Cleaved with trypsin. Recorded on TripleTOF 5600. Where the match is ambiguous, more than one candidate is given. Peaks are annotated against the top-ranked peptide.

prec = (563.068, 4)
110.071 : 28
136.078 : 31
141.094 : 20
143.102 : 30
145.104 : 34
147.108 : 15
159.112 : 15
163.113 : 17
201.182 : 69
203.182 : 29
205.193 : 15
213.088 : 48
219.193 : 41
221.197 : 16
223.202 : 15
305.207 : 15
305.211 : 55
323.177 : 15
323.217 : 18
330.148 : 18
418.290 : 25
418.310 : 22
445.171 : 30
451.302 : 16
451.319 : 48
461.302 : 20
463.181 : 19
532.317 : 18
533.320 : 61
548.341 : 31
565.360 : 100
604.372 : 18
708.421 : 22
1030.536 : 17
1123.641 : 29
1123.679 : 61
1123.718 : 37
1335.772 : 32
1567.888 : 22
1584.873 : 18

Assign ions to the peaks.
immonium Y at 136.078, cleaved tag at 305.211, b1 at 418.290, y1 at 451.319, int. PDYS at 463.181, b2 at 533.320, y2-NH3 at 548.341, y2 at 565.360, b3 at 604.372, b5 at 1123.679, b7 at 1335.772, b9-H2O at 1567.888

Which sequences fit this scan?
(itraq8)-IDASK(itraq8)PDYSVNK(itraq8), confident

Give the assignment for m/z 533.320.
The identity of the m/z 533.320 peak is b2: the first 2 residues (ID), charge 1+.